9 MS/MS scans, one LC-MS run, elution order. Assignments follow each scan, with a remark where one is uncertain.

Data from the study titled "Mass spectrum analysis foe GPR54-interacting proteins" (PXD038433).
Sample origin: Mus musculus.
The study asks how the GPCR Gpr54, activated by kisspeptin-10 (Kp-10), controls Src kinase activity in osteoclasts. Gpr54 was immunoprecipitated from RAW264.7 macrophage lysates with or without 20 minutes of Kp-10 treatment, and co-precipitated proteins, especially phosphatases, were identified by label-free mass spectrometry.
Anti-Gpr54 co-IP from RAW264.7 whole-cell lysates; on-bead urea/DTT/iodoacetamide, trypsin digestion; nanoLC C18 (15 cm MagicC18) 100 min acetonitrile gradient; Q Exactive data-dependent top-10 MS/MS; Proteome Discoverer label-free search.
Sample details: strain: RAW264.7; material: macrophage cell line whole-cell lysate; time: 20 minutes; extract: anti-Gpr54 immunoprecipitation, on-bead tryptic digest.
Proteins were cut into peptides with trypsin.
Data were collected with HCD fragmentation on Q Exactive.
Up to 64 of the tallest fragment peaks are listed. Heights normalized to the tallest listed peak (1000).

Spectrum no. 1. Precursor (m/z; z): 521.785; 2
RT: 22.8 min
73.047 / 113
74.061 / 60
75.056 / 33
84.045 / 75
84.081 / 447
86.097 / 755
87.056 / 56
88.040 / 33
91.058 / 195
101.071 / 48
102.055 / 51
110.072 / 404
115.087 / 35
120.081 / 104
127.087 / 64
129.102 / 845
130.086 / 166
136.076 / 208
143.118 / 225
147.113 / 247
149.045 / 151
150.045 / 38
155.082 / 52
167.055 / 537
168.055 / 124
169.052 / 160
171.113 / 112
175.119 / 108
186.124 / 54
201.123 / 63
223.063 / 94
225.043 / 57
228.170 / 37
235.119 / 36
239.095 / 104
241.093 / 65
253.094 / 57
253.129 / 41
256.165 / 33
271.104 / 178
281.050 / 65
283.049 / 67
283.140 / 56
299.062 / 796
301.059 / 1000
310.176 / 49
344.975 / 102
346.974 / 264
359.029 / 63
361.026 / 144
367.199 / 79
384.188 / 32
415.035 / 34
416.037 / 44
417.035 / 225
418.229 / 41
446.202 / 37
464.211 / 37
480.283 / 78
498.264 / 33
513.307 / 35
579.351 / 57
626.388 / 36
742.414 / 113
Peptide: (fo)-SGKYVLGYK (about even, 55%) or SGK(fo)YVLGYK (less likely, 15%)
The doubt is over which residue is modified.
Neutral mass: 1041.555 Da
Ions assigned, assuming the first:
| m/z | ion |
|---|---|
| 84.081 | immonium K-NH3 |
| 86.097 | immonium L/I |
| 88.040 | a1 |
| 129.102 | y1-H2O |
| 130.086 | y1-NH3 |
| 136.076 | immonium Y |
| 147.113 | y1 |
| 283.140 | b3-H2O |
| 310.176 | y2 |
| 367.199 | y3 |
| 446.202 | b4-H2O |
| 464.211 | b4 |
| 480.283 | y4 |
| 579.351 | y5 |
| 742.414 | y6 |

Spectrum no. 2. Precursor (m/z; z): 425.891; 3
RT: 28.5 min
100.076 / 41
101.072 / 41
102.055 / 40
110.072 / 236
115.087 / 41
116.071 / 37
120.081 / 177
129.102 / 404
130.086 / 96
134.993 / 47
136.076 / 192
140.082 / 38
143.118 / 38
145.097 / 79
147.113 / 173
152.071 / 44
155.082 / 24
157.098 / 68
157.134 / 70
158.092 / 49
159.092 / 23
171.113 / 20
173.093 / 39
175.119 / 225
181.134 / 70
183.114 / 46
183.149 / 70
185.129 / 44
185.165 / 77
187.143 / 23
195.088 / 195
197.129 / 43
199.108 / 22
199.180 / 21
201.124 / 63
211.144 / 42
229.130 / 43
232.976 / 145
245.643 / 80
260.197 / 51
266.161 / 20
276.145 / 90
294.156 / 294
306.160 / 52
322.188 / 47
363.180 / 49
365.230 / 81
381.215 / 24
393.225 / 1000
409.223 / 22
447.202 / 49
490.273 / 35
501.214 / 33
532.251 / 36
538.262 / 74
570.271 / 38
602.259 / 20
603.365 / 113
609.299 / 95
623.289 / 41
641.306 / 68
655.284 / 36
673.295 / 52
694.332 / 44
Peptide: HGVVPLATYM(diox)R (about even, 60%)
Neutral mass: 1274.651 Da
Ions assigned:
| m/z | ion |
|---|---|
| 110.072 | immonium H |
| 129.102 | internal GV-CO |
| 136.076 | immonium Y |
| 145.097 | internal AT-CO |
| 155.082 | internal AT-H2O |
| 157.098 | internal GV |
| 157.134 | internal LA-CO |
| 158.092 | y1-NH3 |
| 173.093 | internal AT |
| 175.119 | y1 |
| 183.149 | internal PL-CO |
| 185.129 | internal LA |
| 195.088 | b2 |
| 197.129 | internal VP |
| 211.144 | internal PL |
| 245.643 | b5^2 |
| 266.161 | a3 |
| 276.145 | b3-H2O |
| 294.156 | b3 |
| 365.230 | a4 |
| 393.225 | b4 |
| 490.273 | b5 |
| 501.214 | y3 |
| 602.259 | y4 |
| 603.365 | b6 |
| 655.284 | y5-H2O |
| 673.295 | y5 |

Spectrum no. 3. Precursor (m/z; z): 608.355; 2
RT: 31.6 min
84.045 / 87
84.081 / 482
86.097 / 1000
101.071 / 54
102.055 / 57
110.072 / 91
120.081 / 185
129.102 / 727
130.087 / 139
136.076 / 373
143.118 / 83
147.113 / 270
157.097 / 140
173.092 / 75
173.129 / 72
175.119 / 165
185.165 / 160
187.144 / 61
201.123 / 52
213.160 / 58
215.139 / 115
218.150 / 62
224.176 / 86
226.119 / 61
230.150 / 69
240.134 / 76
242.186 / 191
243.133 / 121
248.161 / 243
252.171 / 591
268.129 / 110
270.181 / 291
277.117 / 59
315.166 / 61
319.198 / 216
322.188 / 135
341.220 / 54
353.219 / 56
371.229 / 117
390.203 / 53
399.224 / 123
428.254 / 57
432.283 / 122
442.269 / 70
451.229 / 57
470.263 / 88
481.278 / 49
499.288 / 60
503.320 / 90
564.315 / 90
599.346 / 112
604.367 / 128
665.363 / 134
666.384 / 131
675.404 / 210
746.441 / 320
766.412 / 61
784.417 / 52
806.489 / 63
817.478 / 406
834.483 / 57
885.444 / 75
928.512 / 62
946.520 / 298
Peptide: (fo)-KLEAAATALATK (more likely than not, 80%) or K(fo)LEAAATALATK (less likely, 5%)
The doubt is over which residue is modified.
Source protein: Large ribosomal subunit protein uL4 (Rpl4, Q9D8E6)
Species: Mus musculus
Neutral mass: 1214.695 Da
Ions assigned, assuming the first:
| m/z | ion |
|---|---|
| 84.045 | immonium E-H2O |
| 84.081 | immonium K-NH3 |
| 86.097 | immonium L/I |
| 102.055 | immonium E |
| 129.102 | a1 |
| 130.087 | y1-NH3 |
| 147.113 | y1 |
| 157.097 | b1 |
| 173.092 | internal AT |
| 215.139 | internal LE-CO |
| 230.150 | y2-H2O |
| 242.186 | a2 |
| 243.133 | internal LE |
| 248.161 | y2 |
| 252.171 | b2-H2O |
| 270.181 | b2 |
| 315.166 | internal AAAT |
| 319.198 | y3 |
| 371.229 | a3 |
| 399.224 | b3 |
| 432.283 | y4 |
| 442.269 | a4 |
| 470.263 | b4 |
| 503.320 | y5 |
| 599.346 | prec-H2O^2 |
| 604.367 | y6 |
| 675.404 | y7 |
| 746.441 | y8 |
| 766.412 | b8-H2O |
| 784.417 | b8 |
| 817.478 | y9 |
| 928.512 | y10-H2O |
| 946.520 | y10 |

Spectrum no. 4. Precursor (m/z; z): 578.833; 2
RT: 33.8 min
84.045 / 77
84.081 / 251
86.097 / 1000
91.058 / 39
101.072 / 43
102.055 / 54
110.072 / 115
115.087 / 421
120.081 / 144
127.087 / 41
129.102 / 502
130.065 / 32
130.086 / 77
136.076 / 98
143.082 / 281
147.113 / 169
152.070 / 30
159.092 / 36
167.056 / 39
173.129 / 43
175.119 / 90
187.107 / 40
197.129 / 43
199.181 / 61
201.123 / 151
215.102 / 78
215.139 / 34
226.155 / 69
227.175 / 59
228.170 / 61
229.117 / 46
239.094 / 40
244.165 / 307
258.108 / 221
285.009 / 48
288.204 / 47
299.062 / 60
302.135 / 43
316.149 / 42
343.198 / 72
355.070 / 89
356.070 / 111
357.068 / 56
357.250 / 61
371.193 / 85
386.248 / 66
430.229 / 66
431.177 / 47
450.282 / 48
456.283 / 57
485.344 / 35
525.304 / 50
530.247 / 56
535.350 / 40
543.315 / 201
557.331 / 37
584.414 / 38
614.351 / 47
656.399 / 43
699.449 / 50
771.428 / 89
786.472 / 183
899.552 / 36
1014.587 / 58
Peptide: (carb)-VDISDVKIPK (highly likely, 85%)
Calculated monoisotopic mass: 1155.6499 Da
Bonds covered: 8 of 9
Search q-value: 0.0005
Source protein: Large ribosomal subunit protein eL6 (Rpl6, P47911)
Species: Mus musculus
Neutral mass: 1155.651 Da
Ions assigned:
| m/z | ion |
|---|---|
| 84.081 | immonium K-NH3 |
| 86.097 | immonium L/I |
| 115.087 | a1 |
| 129.102 | y1-H2O |
| 130.086 | y1-NH3 |
| 143.082 | b1 |
| 147.113 | y1 |
| 173.129 | internal IS-CO |
| 187.107 | internal DV-CO |
| 201.123 | internal IS |
| 215.102 | internal DV |
| 226.155 | y2-H2O |
| 228.170 | internal VK |
| 229.117 | internal DI |
| 244.165 | y2 |
| 258.108 | b2 |
| 302.135 | internal SDV |
| 316.149 | internal DIS |
| 343.198 | a3 |
| 357.250 | y3 |
| 371.193 | b3 |
| 430.229 | internal SDVK |
| 431.177 | internal DISD |
| 450.282 | y8^2 |
| 456.283 | internal DVKI |
| 485.344 | y4 |
| 584.414 | y5 |
| 786.472 | y7 |
| 899.552 | y8 |
| 1014.587 | y9 |

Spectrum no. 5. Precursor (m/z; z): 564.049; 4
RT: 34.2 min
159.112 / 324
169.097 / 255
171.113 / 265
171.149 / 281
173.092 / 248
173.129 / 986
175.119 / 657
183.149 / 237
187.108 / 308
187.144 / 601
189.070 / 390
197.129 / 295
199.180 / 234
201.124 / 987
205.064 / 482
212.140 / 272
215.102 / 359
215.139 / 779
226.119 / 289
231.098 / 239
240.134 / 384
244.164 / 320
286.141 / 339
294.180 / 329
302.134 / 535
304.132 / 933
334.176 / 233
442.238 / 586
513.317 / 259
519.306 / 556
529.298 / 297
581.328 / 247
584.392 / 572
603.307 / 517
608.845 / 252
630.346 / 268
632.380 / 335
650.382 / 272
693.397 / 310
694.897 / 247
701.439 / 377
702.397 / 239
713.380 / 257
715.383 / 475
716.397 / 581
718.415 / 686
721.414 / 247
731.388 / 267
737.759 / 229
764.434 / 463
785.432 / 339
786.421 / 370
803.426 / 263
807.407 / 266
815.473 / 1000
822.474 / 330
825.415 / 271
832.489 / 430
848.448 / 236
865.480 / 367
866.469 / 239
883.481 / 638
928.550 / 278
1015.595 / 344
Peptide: TLKGETTTEAVDAATAEK(carb)VFK (about even, 40%)
Neutral mass: 2252.167 Da
Ions assigned:
| m/z | ion |
|---|---|
| 187.144 | a2 |
| 197.129 | y3^2 |
| 215.139 | b2 |
| 294.180 | y2 |
| 529.298 | b5 |
| 630.346 | b6 |
| 693.397 | y5 |
| 713.380 | b7-H2O |
| 731.388 | b7 |
| 764.434 | y6 |
| 848.448 | y7-NH3 |
| 865.480 | y7 |

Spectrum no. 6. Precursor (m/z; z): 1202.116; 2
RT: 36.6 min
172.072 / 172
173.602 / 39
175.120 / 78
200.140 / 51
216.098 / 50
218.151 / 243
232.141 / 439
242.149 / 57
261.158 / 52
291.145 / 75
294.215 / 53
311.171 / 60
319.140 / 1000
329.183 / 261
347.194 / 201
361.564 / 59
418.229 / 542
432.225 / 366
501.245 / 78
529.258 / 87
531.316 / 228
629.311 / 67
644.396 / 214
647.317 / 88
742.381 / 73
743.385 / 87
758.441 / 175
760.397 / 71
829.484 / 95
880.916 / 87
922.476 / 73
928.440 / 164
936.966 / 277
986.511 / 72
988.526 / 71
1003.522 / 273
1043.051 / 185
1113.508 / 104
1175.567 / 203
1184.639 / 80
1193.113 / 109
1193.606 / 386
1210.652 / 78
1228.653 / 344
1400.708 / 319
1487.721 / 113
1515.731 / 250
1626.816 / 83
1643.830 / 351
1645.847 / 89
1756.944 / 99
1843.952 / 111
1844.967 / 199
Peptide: NGFIQSLKDD(cam)PSQSANLLAEAK (highly likely, 90%)
Calculated monoisotopic mass: 2402.2078 Da
Bonds covered: 17 of 21
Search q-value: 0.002
Source protein: Immunoglobulin G-binding protein A (spa, P38507)
Species: Staphylococcus aureus
Neutral mass: 2402.217 Da
Ions assigned:
| m/z | ion |
|---|---|
| 172.072 | b2 |
| 200.140 | y2-H2O |
| 216.098 | internal QS |
| 218.151 | y2 |
| 242.149 | internal IQ |
| 261.158 | internal FI |
| 291.145 | a3 |
| 319.140 | b3 |
| 329.183 | y3-H2O |
| 347.194 | y3 |
| 418.229 | y4 |
| 432.225 | b4 |
| 531.316 | y5 |
| 629.311 | b6-H2O |
| 644.396 | y6 |
| 647.317 | b6 |
| 742.381 | b7-H2O |
| 743.385 | b7-NH3 |
| 758.441 | y7 |
| 760.397 | b7 |
| 829.484 | y8 |
| 922.476 | y17^2 |
| 928.440 | b17-NH3^2 |
| 936.966 | b17^2 |
| 986.511 | y18^2 |
| 1003.522 | b9 |
| 1043.051 | y19^2 |
| 1175.567 | b10 |
| 1193.113 | prec-H2O^2 |
| 1193.606 | prec-NH3^2 |
| 1210.652 | y12-H2O |
| 1228.653 | y12 |
| 1400.708 | y13 |
| 1487.721 | b13 |
| 1515.731 | y14 |
| 1626.816 | y15-NH3 |
| 1643.830 | y15 |
| 1843.952 | y17 |
| 1844.967 | y17 iso1 |

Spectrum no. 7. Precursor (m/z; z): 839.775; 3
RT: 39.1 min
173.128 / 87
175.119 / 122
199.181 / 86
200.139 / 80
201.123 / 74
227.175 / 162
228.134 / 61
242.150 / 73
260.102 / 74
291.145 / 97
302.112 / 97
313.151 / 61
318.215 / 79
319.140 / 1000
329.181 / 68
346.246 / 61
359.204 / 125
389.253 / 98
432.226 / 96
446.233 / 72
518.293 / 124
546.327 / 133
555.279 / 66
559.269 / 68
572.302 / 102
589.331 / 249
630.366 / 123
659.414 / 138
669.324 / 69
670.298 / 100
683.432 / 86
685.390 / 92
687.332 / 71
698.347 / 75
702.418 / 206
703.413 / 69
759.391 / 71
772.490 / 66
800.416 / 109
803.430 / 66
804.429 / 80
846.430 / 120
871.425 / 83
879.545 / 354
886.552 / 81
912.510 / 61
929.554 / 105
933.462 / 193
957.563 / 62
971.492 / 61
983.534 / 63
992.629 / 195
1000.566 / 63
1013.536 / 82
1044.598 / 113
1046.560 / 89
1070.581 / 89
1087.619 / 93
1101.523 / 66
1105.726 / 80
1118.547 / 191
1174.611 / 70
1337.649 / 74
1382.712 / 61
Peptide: NGFIQSLKDDPSQSANLLAEAK(carb)K (highly likely, 90%)
Calculated monoisotopic mass: 2516.2871 Da
Bonds covered: 11 of 22
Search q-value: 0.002
Source protein: Immunoglobulin G-binding protein A (spa, P38507)
Species: Staphylococcus aureus
Neutral mass: 2516.303 Da
Ions assigned:
| m/z | ion |
|---|---|
| 173.128 | internal SL-CO |
| 199.181 | internal LL-CO |
| 200.139 | internal NL-CO |
| 201.123 | internal SL |
| 227.175 | internal LL |
| 228.134 | internal NL |
| 242.150 | internal IQ |
| 291.145 | a3 |
| 302.112 | b3-NH3 |
| 313.151 | internal PSQ |
| 318.215 | y2 |
| 319.140 | b3 |
| 329.181 | internal IQS |
| 389.253 | y3 |
| 432.226 | b4 |
| 518.293 | y4 |
| 572.302 | y5-NH3 |
| 589.331 | y5 |
| 685.390 | y6-NH3 |
| 702.418 | y6 |
| 912.510 | y8-NH3 |
| 929.554 | y8 |
| 983.534 | y9-NH3 |
| 1000.566 | y9 |
| 1070.581 | y10-NH3 |
| 1087.619 | y10 |
| 1101.523 | b10-NH3 |
| 1118.547 | b10 |
| 1382.712 | y13-NH3 |

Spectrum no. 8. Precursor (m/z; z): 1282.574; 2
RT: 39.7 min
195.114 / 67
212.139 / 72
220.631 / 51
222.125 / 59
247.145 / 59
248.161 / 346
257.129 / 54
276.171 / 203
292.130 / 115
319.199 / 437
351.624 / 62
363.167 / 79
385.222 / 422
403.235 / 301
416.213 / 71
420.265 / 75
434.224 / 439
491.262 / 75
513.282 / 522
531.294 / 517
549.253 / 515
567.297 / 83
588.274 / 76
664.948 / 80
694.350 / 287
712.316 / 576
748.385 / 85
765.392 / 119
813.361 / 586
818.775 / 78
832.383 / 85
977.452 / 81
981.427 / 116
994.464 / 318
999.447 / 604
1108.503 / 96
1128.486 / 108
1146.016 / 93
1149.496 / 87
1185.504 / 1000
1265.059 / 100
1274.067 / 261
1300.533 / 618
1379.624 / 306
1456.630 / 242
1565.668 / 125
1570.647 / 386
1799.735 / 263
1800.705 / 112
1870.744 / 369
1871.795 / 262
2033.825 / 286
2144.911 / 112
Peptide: (fo)-VFKQYANDNGVDGEWTYDDATK (highly likely, 90%)
Calculated monoisotopic mass: 2563.1139 Da
Bonds covered: 16 of 21
Source protein: Immunoglobulin G-binding protein G (spg, P06654)
Species: Streptococcus sp.
Neutral mass: 2563.133 Da
Ions assigned:
| m/z | ion |
|---|---|
| 247.145 | a2 |
| 248.161 | y2 |
| 257.129 | b2-H2O |
| 276.171 | internal FK |
| 292.130 | internal QY |
| 319.199 | y3 |
| 363.167 | internal QYA |
| 385.222 | b3-H2O |
| 403.235 | b3 |
| 416.213 | y4-H2O |
| 434.224 | y4 |
| 491.262 | internal KQYA |
| 513.282 | b4-H2O |
| 531.294 | b4 |
| 549.253 | y5 |
| 567.297 | internal FKQY |
| 694.350 | b5 |
| 712.316 | y6 |
| 765.392 | b6 |
| 813.361 | y7 |
| 977.452 | b8-NH3 |
| 981.427 | y8-H2O |
| 994.464 | b8 |
| 999.447 | y8 |
| 1108.503 | b9 |
| 1128.486 | y9 |
| 1185.504 | y10 |
| 1274.067 | prec-NH3^2 |
| 1300.533 | y11 |
| 1379.624 | b12 |
| 1456.630 | y13 |
| 1565.668 | b14 |
| 1570.647 | y14 |
| 1799.735 | y16 |
| 2033.825 | y18 |

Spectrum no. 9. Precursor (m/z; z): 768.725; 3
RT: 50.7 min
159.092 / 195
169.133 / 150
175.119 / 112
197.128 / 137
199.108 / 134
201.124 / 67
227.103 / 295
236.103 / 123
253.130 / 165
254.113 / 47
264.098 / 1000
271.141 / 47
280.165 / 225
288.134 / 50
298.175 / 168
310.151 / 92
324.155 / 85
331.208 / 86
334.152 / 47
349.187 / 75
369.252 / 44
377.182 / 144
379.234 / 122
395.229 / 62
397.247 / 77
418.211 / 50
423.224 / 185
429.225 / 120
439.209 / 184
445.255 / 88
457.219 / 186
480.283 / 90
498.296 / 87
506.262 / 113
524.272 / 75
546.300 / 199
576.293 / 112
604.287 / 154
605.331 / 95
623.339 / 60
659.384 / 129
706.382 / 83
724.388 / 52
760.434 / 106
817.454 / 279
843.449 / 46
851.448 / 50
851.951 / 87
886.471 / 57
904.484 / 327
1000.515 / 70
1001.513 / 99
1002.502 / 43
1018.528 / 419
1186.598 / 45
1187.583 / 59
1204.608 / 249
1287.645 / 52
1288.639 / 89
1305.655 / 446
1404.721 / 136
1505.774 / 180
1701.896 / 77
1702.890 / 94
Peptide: (carb)-GYLPEPVTVTWNSGTLTNGVR (more likely than not, 80%)
Neutral mass: 2303.153 Da
Ions assigned:
| m/z | ion |
|---|---|
| 159.092 | immonium W |
| 169.133 | internal PV-CO |
| 175.119 | y1 |
| 197.128 | internal PV |
| 199.108 | internal PE-CO |
| 201.124 | internal VT |
| 227.103 | internal PE |
| 236.103 | a2 |
| 264.098 | b2 |
| 271.141 | internal NGV |
| 280.165 | internal PVT-H2O |
| 288.134 | internal TW |
| 298.175 | internal PVT |
| 324.155 | internal PEP |
| 331.208 | y3 |
| 349.187 | a3 |
| 377.182 | b3 |
| 397.247 | internal PVTV |
| 423.224 | internal PEPV |
| 445.255 | y4 |
| 498.296 | internal PVTVT |
| 524.272 | internal PEPVT |
| 546.300 | y5 |
| 623.339 | internal PEPVTV |
| 659.384 | y6 |
| 760.434 | y7 |
| 817.454 | y8 |
| 851.448 | y16^2 |
| 851.951 | y16^2 iso1 |
| 886.471 | y9-H2O |
| 904.484 | y9 |
| 1000.515 | y10-H2O |
| 1018.528 | y10 |
| 1186.598 | y11-H2O |
| 1187.583 | y11-NH3 |
| 1204.608 | y11 |
| 1287.645 | y12-H2O |
| 1288.639 | y12-NH3 |
| 1305.655 | y12 |
| 1404.721 | y13 |
| 1505.774 | y14 |
| 1701.896 | y16 |
| 1702.890 | y16 iso1 |